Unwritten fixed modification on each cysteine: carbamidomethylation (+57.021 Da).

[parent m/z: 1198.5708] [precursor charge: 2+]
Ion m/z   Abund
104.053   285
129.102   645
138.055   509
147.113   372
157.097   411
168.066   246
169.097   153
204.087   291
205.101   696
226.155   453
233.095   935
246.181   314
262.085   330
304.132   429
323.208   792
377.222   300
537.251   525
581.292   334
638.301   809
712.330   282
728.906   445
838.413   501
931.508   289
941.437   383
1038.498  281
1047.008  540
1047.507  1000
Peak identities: y1 +K at 147.113; y2 +V at 246.181; y3 +M at 377.222; y4 +C at 537.251; y5 +T at 638.301; y7 +SI at 838.413; y18^2+ at 1047.008; b2 +TM at 233.095; b3 +A at 304.132; y1-H2O at 129.102; y16-NH3^2+ at 941.437; y18-NH3^2+ at 1038.498; a2 at 205.101; int. AP at 169.097; int. PK at 226.155; int. TC at 262.085; int. PPK at 323.208; int. PPKEE at 581.292; int. PPKEEM at 712.330; immonium M at 104.053; y18^2+ iso1 at 1047.507
Assignment: TMAPPKEEMTQSQVSITCMVK
Est. probability: 90%
Modifications: only the fixed ones; Elemental formula: C99H170N26O34S4; Mass error: +0.6 ppm; Share of listed intensity explained: 83%; Measured neutral mass: 2395.127 Da; Cleavage: one end was not made by the enzyme; Order not fixed by the main ion series: T1-M2, P4-V14, S15-I16

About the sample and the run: Species sampled: Rattus norvegicus. Recorded for this sample: method: nanoLC-MS/MS, data-dependent acquisition, label-free. Protein cleavage by trypsin.